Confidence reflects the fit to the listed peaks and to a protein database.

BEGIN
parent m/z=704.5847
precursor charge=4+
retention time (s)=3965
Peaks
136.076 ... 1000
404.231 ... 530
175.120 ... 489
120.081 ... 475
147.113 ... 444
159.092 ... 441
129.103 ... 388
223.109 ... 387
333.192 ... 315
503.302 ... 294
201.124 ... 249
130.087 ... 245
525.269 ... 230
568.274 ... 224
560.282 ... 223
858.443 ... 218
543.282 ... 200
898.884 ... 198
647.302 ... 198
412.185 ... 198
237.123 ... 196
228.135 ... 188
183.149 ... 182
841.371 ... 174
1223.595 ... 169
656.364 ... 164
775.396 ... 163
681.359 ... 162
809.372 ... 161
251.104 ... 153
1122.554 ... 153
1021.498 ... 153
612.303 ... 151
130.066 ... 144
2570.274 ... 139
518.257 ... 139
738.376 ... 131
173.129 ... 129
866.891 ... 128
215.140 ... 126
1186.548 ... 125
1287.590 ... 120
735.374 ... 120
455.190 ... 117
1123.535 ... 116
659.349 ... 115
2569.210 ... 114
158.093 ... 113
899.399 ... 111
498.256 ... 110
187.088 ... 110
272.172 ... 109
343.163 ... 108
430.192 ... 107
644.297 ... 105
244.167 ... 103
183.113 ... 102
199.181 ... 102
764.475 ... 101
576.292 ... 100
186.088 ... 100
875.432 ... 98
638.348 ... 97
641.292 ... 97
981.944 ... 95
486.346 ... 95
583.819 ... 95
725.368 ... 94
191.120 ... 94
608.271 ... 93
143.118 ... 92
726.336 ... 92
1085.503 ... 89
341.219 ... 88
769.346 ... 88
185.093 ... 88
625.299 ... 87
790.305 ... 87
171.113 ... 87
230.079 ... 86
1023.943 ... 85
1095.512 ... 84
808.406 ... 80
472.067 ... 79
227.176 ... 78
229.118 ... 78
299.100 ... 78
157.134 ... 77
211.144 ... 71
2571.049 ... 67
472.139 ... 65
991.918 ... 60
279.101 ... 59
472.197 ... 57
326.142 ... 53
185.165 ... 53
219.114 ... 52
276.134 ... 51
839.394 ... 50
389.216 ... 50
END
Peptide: LSDGGLLLSYDGSSYTTYM(ox)KEEVDR
Posterior probability: 0.99
PTMs: oxidation on M19; Molecular formula: C121H187N29O46S; Calculated monoisotopic mass: 2814.2906 Da; Explained intensity: 38%; Protein: Acetyl-CoA carboxylase 1 (ACACA, Q13085); Protein positions: 709-733; Protein's organism: Homo sapiens; Order taken from the database: L1-S2, D3-G5, S9-Y10, G12-S13, S14-Y15, Y18-M19, V23-D24
Marked peaks: [(175.120, "y1"), (389.216, "y3"), (518.257, "y4"), (647.302, "y5"), (775.396, "y6"), (1085.503, "y8"), (1186.548, "y9"), (1287.590, "y10"), (644.297, "y10 2+"), (769.346, "y12 2+"), (841.371, "y14 2+"), (898.884, "y15 2+"), (1023.943, "y17 2+"), (201.124, "b2"), (430.192, "b5"), (543.282, "b6"), (656.364, "b7"), (158.093, "y1-NH3"), (1021.498, "y8-CH4SO"), (1223.595, "y10-CH4SO"), (612.303, "y10-CH4SO 2+"), (809.372, "y14-CH4SO 2+"), (866.891, "y15-CH4SO 2+"), (183.113, "b2-H2O"), (412.185, "b5-H2O"), (525.269, "b6-H2O"), (638.348, "b7-H2O"), (173.129, "a2"), (228.135, "int GGL"), (230.079, "int DGG"), (341.219, "int GGLL"), (343.163, "int DGGL"), (136.076, "immonium Y")]

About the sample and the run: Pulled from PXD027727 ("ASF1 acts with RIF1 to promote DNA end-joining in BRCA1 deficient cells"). Source species: Homo sapiens. The sample: strain: HEK293T; material: cells; genotype: SFB tag knock-in at endogenous RIF1 N-terminus; treatment: bait: SFB-RIF1; extract: soluble fraction, tandem affinity purification. Digest: trypsin. Measured on Q Exactive HF (HCD).